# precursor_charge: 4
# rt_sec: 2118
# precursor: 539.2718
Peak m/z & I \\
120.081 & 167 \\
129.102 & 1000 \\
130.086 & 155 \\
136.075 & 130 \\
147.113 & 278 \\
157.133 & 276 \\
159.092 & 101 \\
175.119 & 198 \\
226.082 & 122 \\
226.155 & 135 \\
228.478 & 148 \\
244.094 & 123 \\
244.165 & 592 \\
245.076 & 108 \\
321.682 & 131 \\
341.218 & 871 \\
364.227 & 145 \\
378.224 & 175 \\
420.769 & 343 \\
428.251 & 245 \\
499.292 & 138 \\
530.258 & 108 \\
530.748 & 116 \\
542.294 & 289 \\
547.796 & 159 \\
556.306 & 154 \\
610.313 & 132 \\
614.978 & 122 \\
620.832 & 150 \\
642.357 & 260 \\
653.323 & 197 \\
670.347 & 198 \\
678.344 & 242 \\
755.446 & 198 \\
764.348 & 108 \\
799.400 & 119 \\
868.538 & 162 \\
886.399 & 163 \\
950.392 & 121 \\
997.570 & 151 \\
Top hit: RLKEDILENEDEQNSPPK
Confidence in the match: confident
Modifications: none | Molecular formula: C90H148N26O35 | Matched intensity: 71% | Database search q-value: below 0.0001
Fragment ions:
y1-H2O: 129.102
y1-NH3: 130.086
y1: 147.113
int. EN-H2O: 226.082
y2-H2O: 226.155
int. EN: 244.094
y2: 244.165
int. ED: 245.076
b5(2+): 321.682
y3: 341.218
b6(2+): 378.224
y4: 428.251
b8(2+): 499.292
y5: 542.294
b9-NH3(2+): 547.796
b9(2+): 556.306
b10(2+): 620.832
b5: 642.357
y6-NH3: 653.323
y6: 670.347
b11(2+): 678.344
b6: 755.446
y7: 799.400
b8: 997.570

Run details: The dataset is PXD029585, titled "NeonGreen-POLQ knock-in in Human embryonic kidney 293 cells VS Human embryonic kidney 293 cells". The sample comes from Homo sapiens. Nuclear extracts (5 mg) immunoprecipitated with mNeonGreen-Trap magnetic agarose beads, on-bead trypsin/LysC digestion, C18 StageTip desalting; label-free nanoLC-MS/MS on Orbitrap Exploris 480. Sample conditions: strain: HEK-293T; material: nuclear extract; extract: mNeonGreen-Trap immunoprecipitation. The protease here was trypsin. Note that the data were acquired on Orbitrap Exploris 480 with HCD fragmentation.